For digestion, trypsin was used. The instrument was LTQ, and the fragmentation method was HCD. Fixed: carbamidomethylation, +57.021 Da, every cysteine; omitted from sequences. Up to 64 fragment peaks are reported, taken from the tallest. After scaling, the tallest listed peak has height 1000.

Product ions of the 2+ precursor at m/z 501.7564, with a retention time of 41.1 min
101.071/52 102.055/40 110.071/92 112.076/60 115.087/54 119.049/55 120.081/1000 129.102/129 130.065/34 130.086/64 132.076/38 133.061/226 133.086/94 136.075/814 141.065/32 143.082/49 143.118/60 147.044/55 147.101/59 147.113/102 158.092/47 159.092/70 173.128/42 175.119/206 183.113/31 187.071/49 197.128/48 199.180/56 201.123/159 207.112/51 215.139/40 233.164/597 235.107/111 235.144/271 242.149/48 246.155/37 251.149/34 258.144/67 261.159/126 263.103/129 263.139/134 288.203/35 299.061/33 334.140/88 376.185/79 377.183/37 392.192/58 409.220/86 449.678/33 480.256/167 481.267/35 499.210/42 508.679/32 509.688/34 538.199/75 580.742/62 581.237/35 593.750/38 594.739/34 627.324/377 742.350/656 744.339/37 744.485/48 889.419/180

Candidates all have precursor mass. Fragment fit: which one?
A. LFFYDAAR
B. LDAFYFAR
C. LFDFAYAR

Candidate C, LFDFAYAR. Matched b and y fragment ions: 5 for A, 3 for B and 9 for C.

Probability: 99%
Peak assignments: 120.081 is imm F, 136.075 is imm Y, 158.092 is y1-NH3, 175.119 is y1, 207.112 is int(AY-CO), 233.164 is a2, 235.107 is int(AY), 246.155 is y2, 261.159 is b2, 263.103 is int(FD), 334.140 is int(DFA), 376.185 is b3, 392.192 is y3-NH3, 409.220 is y3, 480.256 is y4, 627.324 is y5, 742.350 is y6, 889.419 is y7